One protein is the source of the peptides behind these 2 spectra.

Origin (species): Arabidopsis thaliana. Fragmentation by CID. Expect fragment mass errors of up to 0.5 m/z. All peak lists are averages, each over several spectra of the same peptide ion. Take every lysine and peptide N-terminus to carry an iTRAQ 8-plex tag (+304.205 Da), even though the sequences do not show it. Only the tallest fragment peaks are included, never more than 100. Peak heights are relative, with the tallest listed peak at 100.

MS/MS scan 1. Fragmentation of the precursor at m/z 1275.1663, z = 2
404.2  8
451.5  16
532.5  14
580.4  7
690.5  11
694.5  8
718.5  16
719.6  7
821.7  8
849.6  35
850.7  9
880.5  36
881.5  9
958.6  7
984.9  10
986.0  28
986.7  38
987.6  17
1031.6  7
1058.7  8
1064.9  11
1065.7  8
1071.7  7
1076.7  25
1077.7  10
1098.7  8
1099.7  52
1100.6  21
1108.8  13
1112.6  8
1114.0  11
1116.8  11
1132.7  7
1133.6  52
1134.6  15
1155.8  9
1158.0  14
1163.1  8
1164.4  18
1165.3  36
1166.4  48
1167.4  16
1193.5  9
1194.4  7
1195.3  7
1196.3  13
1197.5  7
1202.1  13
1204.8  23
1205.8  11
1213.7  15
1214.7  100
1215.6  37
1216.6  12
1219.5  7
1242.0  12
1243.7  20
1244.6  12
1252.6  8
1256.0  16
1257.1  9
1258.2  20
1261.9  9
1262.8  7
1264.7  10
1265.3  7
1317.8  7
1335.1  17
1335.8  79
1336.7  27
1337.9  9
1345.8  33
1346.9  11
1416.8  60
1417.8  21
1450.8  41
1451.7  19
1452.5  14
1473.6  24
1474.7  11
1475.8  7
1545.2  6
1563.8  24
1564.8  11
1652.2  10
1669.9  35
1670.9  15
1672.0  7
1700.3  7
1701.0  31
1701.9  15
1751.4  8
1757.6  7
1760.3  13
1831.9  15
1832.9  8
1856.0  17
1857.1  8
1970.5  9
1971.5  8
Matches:
- VQWMHIDMAGPVWNEK	0.99
Fragment assignments:
ion	m/z
y1+	451.5
y2+	580.4
y3+	694.5
y4+	880.5
y6+	1076.7
y7+	1133.6
y8+	1204.8
y9+	1335.8
y10+	1450.8
y11+	1563.8
y12+	1701.0
y13+	1831.9
b2+	532.5
b3+	718.5
b4+	849.6
b5+	986.7
b6+	1099.7
b7+	1214.7
b8+	1345.8
b9+	1416.8
b12+	1669.9
b13+	1856.0
y6-H2O+	1058.7
a3+	690.5
a5+	958.6
a6+	1071.7
b3+ isotope	719.6
b4+ isotope	850.7
y4+ isotope	881.5
b5+ isotope	987.6
y6+ isotope	1077.7
b6+ isotope	1100.6
y7+ isotope	1134.6
y8+ isotope	1205.8
b7+ isotope	1215.6
y9+ isotope	1336.7
b8+ isotope	1346.9
b9+ isotope	1417.8
y10+ isotope	1451.7
y11+ isotope	1564.8
b12+ isotope	1670.9
y12+ isotope	1701.9
y13+ isotope	1832.9
b13+ isotope	1857.1

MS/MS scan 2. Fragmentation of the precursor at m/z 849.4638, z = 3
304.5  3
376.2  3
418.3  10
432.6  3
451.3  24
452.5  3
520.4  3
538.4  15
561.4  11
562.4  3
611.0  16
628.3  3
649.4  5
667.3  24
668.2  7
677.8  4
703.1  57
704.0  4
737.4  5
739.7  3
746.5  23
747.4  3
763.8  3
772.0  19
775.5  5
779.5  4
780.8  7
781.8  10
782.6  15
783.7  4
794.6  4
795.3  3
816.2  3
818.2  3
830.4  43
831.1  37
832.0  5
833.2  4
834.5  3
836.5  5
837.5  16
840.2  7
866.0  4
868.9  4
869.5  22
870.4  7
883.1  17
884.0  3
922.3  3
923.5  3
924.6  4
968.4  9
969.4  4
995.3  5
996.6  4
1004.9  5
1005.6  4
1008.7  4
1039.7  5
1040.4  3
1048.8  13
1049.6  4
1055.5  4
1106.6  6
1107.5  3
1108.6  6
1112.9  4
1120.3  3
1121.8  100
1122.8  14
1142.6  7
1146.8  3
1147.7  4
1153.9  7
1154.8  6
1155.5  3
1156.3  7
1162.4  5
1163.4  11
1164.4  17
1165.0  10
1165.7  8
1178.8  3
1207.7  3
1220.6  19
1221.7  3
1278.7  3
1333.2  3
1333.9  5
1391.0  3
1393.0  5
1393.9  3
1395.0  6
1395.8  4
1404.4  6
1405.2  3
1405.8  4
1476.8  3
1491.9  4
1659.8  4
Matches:
- ASQSTSAAIVLASSVSDESK	0.99
Fragment assignments:
ion	m/z
y1+	451.3
y2+	538.4
y3+	667.3
y4+	782.6
y5+	869.5
y6+	968.4
y7+	1055.5
y8+	1142.6
b1+	376.2
b5+	779.5
b8+	1008.7
b9+	1121.8
b9++	561.4
b10+	1220.6
b10++	611.0
b11+	1333.9
b12++	703.1
b13+	1491.9
b13++	746.5
b16++	883.1
b19++	1048.8
y2-H2O+	520.4
y3-H2O+	649.4
b15-H2O++	830.4
y3+ isotope	668.2
y4+ isotope	783.7
y5+ isotope	870.4
y6+ isotope	969.4
b9+ isotope	1122.8
b10+ isotope	1221.7

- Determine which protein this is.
  Leucine aminopeptidase 1 (LAP1, P30184).

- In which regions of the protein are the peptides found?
  ASQSTSAAIVLASSVSDESK (125-144), VQWMHIDMAGPVWNEK (483-498).

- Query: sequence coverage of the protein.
  The sequence coverage is 36 of 520 residues, equal to 7%.